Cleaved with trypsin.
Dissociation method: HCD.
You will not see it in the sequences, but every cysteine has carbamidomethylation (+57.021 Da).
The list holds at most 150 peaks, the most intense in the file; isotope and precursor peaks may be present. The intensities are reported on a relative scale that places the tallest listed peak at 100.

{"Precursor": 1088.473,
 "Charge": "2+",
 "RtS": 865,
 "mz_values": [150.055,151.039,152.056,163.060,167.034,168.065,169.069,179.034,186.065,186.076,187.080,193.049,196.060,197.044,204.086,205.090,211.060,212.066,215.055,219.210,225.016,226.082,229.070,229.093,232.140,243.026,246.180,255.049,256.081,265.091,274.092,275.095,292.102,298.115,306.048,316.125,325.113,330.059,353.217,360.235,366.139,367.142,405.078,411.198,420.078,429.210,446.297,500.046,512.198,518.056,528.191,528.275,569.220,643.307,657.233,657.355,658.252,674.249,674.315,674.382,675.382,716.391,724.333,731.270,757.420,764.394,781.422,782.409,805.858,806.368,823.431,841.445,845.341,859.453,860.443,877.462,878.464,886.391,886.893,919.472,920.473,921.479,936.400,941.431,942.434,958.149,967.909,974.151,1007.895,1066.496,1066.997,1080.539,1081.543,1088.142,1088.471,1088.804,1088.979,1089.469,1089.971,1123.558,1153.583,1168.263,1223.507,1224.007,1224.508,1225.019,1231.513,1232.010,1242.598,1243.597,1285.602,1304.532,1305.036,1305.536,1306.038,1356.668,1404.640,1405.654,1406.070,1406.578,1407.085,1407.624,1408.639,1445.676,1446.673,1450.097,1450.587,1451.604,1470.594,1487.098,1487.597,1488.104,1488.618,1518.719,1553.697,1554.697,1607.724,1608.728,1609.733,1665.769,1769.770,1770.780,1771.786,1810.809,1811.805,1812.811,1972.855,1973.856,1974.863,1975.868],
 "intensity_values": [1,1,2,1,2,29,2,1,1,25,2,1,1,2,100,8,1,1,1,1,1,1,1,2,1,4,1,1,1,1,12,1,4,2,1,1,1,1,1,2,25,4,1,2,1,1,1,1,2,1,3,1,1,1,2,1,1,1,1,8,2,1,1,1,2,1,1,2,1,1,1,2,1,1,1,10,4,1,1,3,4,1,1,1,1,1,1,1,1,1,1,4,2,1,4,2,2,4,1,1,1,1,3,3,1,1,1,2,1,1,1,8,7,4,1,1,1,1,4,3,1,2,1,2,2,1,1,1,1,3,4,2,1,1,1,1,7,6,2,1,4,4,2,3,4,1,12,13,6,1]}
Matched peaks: nothing assigned
Best match: no peptide assigned